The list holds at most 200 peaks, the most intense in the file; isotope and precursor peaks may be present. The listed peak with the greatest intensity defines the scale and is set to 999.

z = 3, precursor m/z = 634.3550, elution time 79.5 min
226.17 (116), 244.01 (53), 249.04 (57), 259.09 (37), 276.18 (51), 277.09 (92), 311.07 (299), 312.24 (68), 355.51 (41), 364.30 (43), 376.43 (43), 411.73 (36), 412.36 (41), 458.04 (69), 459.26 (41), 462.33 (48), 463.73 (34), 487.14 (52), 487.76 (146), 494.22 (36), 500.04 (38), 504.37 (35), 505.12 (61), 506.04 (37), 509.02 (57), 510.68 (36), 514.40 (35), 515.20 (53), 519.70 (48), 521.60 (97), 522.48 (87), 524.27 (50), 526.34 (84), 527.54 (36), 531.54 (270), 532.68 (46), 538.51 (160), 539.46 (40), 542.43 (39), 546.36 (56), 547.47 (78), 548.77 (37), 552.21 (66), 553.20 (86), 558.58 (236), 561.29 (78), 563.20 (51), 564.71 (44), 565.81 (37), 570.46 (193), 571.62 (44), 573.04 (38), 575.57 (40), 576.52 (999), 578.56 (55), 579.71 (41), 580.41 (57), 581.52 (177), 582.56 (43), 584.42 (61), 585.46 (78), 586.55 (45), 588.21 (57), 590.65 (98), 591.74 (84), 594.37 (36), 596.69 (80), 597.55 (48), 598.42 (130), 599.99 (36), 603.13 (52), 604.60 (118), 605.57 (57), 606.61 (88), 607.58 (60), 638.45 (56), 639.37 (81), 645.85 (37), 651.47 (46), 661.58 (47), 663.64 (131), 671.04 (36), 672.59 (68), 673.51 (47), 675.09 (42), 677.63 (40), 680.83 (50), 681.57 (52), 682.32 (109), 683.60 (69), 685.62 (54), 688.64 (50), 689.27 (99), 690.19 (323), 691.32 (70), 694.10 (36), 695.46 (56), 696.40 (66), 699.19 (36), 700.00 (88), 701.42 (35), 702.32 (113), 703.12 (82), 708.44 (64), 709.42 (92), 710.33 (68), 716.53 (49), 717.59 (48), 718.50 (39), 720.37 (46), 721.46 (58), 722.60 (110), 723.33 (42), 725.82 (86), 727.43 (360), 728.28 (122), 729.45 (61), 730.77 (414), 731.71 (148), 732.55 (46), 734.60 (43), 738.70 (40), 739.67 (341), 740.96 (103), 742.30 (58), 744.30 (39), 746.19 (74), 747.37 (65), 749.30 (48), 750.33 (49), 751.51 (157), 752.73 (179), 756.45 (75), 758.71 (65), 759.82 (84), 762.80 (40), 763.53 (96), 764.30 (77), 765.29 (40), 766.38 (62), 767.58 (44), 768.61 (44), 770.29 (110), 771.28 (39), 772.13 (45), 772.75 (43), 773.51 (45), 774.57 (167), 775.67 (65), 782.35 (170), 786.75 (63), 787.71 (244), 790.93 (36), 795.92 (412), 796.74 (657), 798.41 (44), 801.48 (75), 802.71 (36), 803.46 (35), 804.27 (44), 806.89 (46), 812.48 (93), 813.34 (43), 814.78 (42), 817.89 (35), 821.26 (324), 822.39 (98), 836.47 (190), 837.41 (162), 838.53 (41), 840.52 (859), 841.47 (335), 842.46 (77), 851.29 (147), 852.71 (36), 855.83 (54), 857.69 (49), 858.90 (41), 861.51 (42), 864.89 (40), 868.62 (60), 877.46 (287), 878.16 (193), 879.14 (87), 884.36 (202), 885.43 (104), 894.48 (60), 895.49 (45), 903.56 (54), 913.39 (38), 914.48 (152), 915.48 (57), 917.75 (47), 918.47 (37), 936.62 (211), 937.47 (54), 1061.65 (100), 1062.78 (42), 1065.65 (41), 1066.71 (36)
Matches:
1. [Acetyl]-ADQLRTLPKNAKVIYE: 99%
Modifications: acetylation on the N-terminus | Calculated mass: 1900.0418 Da | Precursor error: +0.7 ppm | Matched intensity: 25% | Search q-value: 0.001 | Protein: Probable DNA-directed RNA polymerase III subunit rpc6 (rpc6, O94553) | Protein positions: 2-17 | Species: Schizosaccharomyces pombe | Order taken from the database: A1-D2, Q3-T6, P8-K9
Annotated peaks: 311.07 y(2), 531.54 y(9)++, 558.58 y(14)+++, 581.52 b(10)-H2O++, 590.65 b(10)++, 651.47 y(5), 690.19 b(12)++, 709.42 b(6)-H2O, 722.60 y(6), 727.43 b(6), 728.28 b(6) iso1, 739.67 b(13)++, 795.92 b(14)++, 836.47 y(7), 840.52 b(7), 841.47 b(7) iso1, 877.46 b(15)++, 1061.65 y(9), 1062.78 y(9) iso1, 1065.65 b(9)

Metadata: The specimen is from Schizosaccharomyces pombe OY26. The protease used was Glu-C. The peptide ions were fragmented by CID; the mass spectrometer was LTQ Orbitrap Elite. MS2 resolution: low (0.5 m/z tolerance).